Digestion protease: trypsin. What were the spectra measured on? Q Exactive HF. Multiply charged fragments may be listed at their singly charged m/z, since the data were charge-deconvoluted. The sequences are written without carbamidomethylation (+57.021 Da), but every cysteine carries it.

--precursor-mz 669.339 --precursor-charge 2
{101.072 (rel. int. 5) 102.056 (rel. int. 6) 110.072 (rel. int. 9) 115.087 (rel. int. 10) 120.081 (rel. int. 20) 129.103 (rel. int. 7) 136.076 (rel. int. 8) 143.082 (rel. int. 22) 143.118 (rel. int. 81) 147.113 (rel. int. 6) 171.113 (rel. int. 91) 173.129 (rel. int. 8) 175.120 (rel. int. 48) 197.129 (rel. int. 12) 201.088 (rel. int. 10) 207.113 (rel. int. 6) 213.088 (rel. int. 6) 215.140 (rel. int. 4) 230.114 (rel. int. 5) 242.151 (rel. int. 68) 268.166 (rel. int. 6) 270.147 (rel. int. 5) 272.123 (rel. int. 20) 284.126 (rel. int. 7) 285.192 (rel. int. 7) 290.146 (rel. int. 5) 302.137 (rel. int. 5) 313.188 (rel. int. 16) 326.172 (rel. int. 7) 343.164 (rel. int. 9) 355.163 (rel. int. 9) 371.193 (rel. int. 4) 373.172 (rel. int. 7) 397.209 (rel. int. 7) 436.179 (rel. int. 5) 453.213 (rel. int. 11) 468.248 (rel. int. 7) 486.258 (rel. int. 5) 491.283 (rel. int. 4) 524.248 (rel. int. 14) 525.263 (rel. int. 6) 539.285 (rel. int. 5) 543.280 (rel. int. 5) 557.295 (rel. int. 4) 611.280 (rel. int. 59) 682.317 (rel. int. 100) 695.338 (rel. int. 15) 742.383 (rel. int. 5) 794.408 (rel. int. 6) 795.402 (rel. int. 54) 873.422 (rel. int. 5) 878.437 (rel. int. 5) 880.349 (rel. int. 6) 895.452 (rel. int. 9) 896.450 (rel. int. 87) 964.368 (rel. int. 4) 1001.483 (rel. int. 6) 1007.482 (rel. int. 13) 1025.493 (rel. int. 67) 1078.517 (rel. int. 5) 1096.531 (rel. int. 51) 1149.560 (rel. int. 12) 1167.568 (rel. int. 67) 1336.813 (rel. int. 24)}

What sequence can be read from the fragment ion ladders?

Given a precursor m/z of 669.339 and a charge of 2+, the neutral mass equals 1336.663 Da.

The y ladder begins at 19.018 (water plus a proton) and is read from the C-terminus:
y1 175.120: +156.102 = R
y2 290.146: +115.026 = D
y3 453.213: +163.067 = Y
y4 524.248: +71.035 = A
y5 611.280: +87.032 = S
y6 682.317: +71.037 = A
y7 795.402: +113.085 = L/I
y8 896.450: +101.048 = T
y9 1025.493: +129.043 = E
y10 1096.531: +71.038 = A
y11 1167.568: +71.037 = A
Final y -> MH+: 170.10 = a gap consistent with A + V, or G + L/I

b series read N-terminus first; origin at a proton (1.007):
b2 171.113: +170.106 = a gap consistent with A + V, or G + L/I
b3 242.151: +71.038 = A
b4 313.188: +71.037 = A
b6 543.280: +230.092 = a gap consistent with E + T, or M + V

The steps fix [170.106]AAETLASAYDR, where a mass stands for residues that they leave open. Leu and Ile weigh the same, so both are written L.

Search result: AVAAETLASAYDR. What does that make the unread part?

Gap 170.106 -> AV (170.106)
Peptide mass: 1336.662 Da (calculated).

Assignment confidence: 99%
Fragment annotation:
mz,ion
175.120,y1
290.146,y2
453.213,y3
524.248,y4
611.280,y5
682.317,y6
795.402,y7
896.450,y8
1025.493,y9
1096.531,y10
1167.568,y11
171.113,b2
242.151,b3
313.188,b4
543.280,b6
436.179,y3-NH3
878.437,y8-H2O
1007.482,y9-H2O
1078.517,y10-H2O
1149.560,y11-H2O
143.118,a2
285.192,a4
115.087,internal AA-CO
143.082,internal AA
197.129,internal TL-H2O
201.088,internal AE
215.140,internal TL
230.114,internal ASA
272.123,internal AAE
284.126,internal AET-H2O
302.137,internal AET
371.193,internal VAAE
373.172,internal AAET
102.056,imm. E
136.076,imm. Y